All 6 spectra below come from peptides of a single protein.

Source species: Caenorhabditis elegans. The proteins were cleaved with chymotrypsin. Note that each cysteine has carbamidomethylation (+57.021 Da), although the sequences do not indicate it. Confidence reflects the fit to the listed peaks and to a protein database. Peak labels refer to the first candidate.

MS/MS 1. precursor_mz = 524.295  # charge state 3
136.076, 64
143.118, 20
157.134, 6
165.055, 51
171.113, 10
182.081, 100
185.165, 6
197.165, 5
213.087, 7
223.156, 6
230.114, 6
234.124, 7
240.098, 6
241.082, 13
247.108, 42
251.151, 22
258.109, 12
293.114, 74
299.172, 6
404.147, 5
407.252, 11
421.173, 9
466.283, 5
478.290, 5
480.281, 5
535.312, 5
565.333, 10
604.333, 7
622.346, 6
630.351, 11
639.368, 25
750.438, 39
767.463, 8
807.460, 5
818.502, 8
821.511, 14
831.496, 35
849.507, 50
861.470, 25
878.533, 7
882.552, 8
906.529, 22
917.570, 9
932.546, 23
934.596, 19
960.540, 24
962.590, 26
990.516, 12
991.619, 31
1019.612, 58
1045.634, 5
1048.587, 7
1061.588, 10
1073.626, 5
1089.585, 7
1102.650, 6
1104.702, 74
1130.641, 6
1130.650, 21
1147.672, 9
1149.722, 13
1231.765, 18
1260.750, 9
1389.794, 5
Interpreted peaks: 136.076 imm Y, 143.118 internal IG-CO, 171.113 internal IG, 182.081 y1, 223.156 a2, 230.114 internal QE-CO, 240.098 internal QE-H2O, 251.151 b2, 258.109 internal QE, 293.114 y2-H2O, 299.172 internal GIQ, 407.252 b3, 421.173 y3-H2O, 478.290 b4, 535.312 b5, 604.333 b6-H2O, 622.346 b6, 750.438 b7, 821.511 a8, 831.496 b8-H2O, 849.507 b8, 934.596 a9, 962.590 b9, 991.619 a10, 1019.612 b10, 1260.750 b12, 1389.794 b13
Sequences that fit: {"LHRAGSKVIGIQEY": "near certain, 99%"}

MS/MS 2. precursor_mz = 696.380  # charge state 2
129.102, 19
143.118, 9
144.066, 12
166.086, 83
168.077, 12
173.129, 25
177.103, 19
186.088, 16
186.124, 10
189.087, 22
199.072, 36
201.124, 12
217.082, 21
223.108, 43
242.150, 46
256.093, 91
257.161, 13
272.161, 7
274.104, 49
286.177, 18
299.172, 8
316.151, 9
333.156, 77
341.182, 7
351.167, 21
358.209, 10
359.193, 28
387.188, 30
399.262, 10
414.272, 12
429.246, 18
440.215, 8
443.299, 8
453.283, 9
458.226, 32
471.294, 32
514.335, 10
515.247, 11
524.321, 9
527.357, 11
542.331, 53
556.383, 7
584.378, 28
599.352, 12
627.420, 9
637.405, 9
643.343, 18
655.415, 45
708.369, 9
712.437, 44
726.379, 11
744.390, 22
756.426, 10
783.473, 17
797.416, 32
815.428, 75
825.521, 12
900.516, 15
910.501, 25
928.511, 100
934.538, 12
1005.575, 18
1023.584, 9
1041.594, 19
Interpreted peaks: 166.086 y1, 186.088 internal QG, 186.124 internal GK, 189.087 a2, 199.072 b2-H2O, 217.082 b2, 223.108 y2, 242.150 internal IQ, 256.093 b3-H2O, 257.161 internal AGK, 272.161 internal TGL, 274.104 b3, 286.177 internal TAI, 299.172 internal IQG, 333.156 y3-H2O, 351.167 y3, 358.209 internal AGKT, 359.193 a4, 387.188 b4, 399.262 internal TAII, 414.272 internal KTAI, 440.215 b5-H2O, 458.226 b5, 515.247 b6, 643.343 b7, 726.379 b8-H2O, 744.390 b8, 797.416 b9-H2O, 815.428 b9, 900.516 a10, 910.501 b10-H2O, 928.511 b10, 934.538 y9, 1005.575 y10, 1023.584 b11-H2O, 1041.594 b11
Sequences that fit: {"DTGLAGKTAIIQGF": "near certain, 99%"}

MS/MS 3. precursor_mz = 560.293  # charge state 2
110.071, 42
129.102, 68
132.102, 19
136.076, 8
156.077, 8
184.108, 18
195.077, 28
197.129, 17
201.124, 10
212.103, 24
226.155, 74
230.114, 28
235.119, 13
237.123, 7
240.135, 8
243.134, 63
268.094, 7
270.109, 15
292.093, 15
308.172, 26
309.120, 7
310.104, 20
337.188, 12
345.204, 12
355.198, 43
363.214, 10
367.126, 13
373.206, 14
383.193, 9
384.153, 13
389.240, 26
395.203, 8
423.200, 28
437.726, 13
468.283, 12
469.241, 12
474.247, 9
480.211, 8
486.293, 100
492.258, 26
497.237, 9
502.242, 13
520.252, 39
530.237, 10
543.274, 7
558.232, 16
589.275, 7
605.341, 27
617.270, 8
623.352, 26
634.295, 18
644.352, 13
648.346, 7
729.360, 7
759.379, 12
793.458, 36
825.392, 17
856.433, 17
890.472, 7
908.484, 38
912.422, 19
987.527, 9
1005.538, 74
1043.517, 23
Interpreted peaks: 110.071 imm H, 132.102 y1, 184.108 a2, 195.077 b2-NH3, 212.103 b2, 226.155 internal PK, 235.119 internal HP, 243.134 y2-H2O, 270.109 internal PDG, 308.172 internal GIH, 309.120 b3-H2O, 310.104 b3-NH3, 337.188 internal PKE-H2O, 355.198 internal PKE, 363.214 internal HPK, 367.126 b4-NH3, 383.193 internal PDGI, 384.153 b4, 389.240 y3, 423.200 internal DGIH, 468.283 y4-H2O, 469.241 a5, 480.211 b5-NH3, 486.293 y4, 492.258 internal HPKE, 497.237 b5, 520.252 internal PDGIH, 605.341 y5-H2O, 617.270 b6-NH3, 623.352 y5, 634.295 b6, 793.458 y7, 890.472 y8-H2O, 908.484 y8, 987.527 y9-H2O, 1005.538 y9
Sequences that fit: {"NPDGIHPKEL": "near certain, 99%"}

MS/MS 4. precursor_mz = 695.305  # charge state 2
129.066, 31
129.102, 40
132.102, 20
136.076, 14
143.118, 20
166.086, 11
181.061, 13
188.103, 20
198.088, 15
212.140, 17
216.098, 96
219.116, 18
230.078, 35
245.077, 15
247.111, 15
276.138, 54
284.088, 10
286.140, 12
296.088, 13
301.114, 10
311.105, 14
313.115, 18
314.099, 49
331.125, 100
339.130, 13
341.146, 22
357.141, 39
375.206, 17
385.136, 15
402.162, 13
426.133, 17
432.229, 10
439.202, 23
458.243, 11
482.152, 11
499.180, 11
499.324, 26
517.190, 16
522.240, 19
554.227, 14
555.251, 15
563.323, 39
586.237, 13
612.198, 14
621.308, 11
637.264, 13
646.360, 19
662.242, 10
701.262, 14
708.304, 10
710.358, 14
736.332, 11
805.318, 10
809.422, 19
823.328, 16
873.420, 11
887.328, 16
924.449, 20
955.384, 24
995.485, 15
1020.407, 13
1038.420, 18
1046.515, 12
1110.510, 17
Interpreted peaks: 132.102 y1, 136.076 imm Y, 188.103 a2, 198.088 b2-H2O, 216.098 b2, 301.114 internal NDA, 313.115 b3-H2O, 314.099 b3-NH3, 331.125 b3, 375.206 internal KM(+15.99)V, 385.136 b4-NH3, 402.162 b4, 426.133 internal DYM(+15.99), 432.229 internal KM(+15.99)VG, 439.202 internal YM(+15.99)K, 499.180 b5-H2O, 499.324 y5-CH4SO, 517.190 b5, 522.240 internal M(+15.99)KM(+15.99)V, 554.227 internal DYM(+15.99)K, 563.323 y5, 586.237 internal YM(+15.99)KM(+15.99), 646.360 y6-CH4SO, 662.242 b6-H2O, 710.358 y6, 809.422 y7-CH4SO, 873.420 y7, 924.449 y8-CH4SO, 955.384 b8, 995.485 y9-CH4SO, 1038.420 b9-CH4SO, 1110.510 y10-CH4SO
Sequences that fit: {"TNDADYM(+15.99)KM(+15.99)VGL": "near certain, 99%"}

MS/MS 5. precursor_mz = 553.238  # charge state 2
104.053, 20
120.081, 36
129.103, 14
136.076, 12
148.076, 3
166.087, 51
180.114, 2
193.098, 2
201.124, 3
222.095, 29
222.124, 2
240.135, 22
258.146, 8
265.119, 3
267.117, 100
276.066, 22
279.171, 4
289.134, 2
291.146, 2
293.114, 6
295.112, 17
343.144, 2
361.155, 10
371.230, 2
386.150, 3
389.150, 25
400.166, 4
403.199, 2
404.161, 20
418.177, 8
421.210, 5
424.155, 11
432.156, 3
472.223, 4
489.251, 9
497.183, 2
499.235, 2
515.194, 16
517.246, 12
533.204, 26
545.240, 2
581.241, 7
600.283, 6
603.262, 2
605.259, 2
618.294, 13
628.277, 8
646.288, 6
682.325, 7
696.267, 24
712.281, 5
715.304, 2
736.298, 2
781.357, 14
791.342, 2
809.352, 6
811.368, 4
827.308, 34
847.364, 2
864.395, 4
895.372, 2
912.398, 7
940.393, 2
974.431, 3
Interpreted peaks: 104.053 imm M, 120.081 imm F, 136.076 imm Y, 148.076 y1-H2O, 166.087 y1, 240.135 internal EK-H2O, 258.146 internal EK, 265.119 internal YE-CO, 267.117 a2, 276.066 internal CD, 279.171 y2, 289.134 internal KC, 293.114 internal YE, 295.112 b2, 389.150 internal CDI, 400.166 internal EKC-H2O, 403.199 internal YEK-H2O, 404.161 internal KCD, 418.177 internal EKC, 421.210 internal YEK, 424.155 b3, 517.246 internal KCDI, 533.204 internal EKCD, 581.241 internal YEKC, 682.325 y5, 712.281 b5, 811.368 y6, 827.308 b6, 912.398 a7, 940.393 b7, 974.431 y7
Sequences that fit: {"MYEKCDIF": "near certain, 99%"}

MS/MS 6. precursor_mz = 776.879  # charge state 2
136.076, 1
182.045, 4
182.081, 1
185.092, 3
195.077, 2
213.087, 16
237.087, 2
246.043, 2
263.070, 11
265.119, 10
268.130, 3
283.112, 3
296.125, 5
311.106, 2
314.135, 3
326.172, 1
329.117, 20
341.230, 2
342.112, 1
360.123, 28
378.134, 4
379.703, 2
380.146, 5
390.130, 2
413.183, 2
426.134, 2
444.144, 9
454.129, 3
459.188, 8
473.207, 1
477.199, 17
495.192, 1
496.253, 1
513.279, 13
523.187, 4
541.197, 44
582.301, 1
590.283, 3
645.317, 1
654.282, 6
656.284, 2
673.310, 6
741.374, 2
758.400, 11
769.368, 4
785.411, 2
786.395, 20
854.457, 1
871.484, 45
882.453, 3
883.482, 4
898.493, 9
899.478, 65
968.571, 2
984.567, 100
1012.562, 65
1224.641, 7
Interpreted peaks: 136.076 imm Y, 182.081 y1, 185.092 internal PD-CO, 213.087 internal PD, 263.070 internal DM(+15.99), 265.119 y2-CH4SO, 311.106 y2-H2O, 326.172 internal IPD, 329.117 y2, 341.230 b3, 360.123 internal PDM(+15.99), 380.146 y3-CH4SO, 426.134 y3-H2O, 444.144 y3, 473.207 internal IPDM(+15.99), 477.199 y4-CH4SO, 496.253 b5-NH3, 513.279 b5, 523.187 y4-H2O, 541.197 y4, 590.283 y5-CH4SO, 645.317 a6, 654.282 y5, 656.284 b6-NH3, 673.310 b6, 758.400 a7, 769.368 b7-NH3, 786.395 b7, 871.484 a8, 882.453 b8-NH3, 899.478 b8, 984.567 a9, 1012.562 b9, 1224.641 b11
Sequences that fit: {"LARGDCLIIPDM(+15.99)Y": "near certain, 99%"}

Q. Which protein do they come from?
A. Glutamate dehydrogenase (gdh-1, Q23621).

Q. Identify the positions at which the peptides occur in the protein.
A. TNDADYMKMVGL (262-273), DTGLAGKTAIIQGF (274-287), LHRAGSKVIGIQEY (298-311), NPDGIHPKEL (317-326), MYEKCDIF (352-359), LARGDCLIIPDMY (398-410).

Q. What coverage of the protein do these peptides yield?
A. Covered residues: 71/536 (13%).